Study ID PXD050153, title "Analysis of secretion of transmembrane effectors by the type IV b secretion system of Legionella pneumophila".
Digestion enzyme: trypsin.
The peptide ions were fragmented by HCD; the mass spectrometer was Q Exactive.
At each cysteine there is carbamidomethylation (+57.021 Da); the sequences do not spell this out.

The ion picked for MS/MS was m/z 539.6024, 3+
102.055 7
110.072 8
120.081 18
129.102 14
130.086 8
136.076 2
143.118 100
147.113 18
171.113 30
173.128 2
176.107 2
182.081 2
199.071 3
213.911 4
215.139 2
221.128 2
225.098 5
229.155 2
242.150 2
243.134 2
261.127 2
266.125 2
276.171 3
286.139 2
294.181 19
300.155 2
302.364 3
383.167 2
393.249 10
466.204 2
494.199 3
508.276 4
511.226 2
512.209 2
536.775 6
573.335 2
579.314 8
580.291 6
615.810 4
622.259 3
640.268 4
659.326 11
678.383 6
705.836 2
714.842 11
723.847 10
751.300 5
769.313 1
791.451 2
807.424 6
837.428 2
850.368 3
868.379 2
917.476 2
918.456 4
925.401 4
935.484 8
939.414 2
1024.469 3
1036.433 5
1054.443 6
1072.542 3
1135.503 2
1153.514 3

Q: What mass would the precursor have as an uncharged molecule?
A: Subtract 1.00728 from the m/z and multiply the result by 3: 1615.785 Da.

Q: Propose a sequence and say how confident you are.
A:
- GLESASHQEVADVFK	very strong

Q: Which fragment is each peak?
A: 147.11 = y1, 294.18 = y2, 393.25 = y3, 508.28 = y4, 579.31 = y5, 678.38 = y6, 807.42 = y7, 935.48 = y8, 1072.54 = y9, 536.78 = y9++, 580.29 = y10++, 615.81 = y11++, 659.33 = y12++, 723.85 = y13++, 171.11 = b2, 300.16 = b3, 939.41 = b9, 129.10 = y1-H2O, 130.09 = y1-NH3, 276.17 = y2-H2O, 917.48 = y8-H2O, 918.46 = y8-NH3, 714.84 = y13-H2O++, 143.12 = a2, 215.14 = LE-CO internal, 225.10 = SH internal, 243.13 = LE internal, 266.13 = HQ internal, 286.14 = VAD internal, 383.17 = SASH internal, 102.06 = E immonium, 110.07 = H immonium, 120.08 = F immonium

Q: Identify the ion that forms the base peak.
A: The peak at m/z 143.118 is the ion a2, which here means the first 2 residues (GL), charge 1+, minus CO.

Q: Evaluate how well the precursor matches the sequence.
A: A theoretical m/z of 539.6020 puts the error at +0.7 ppm.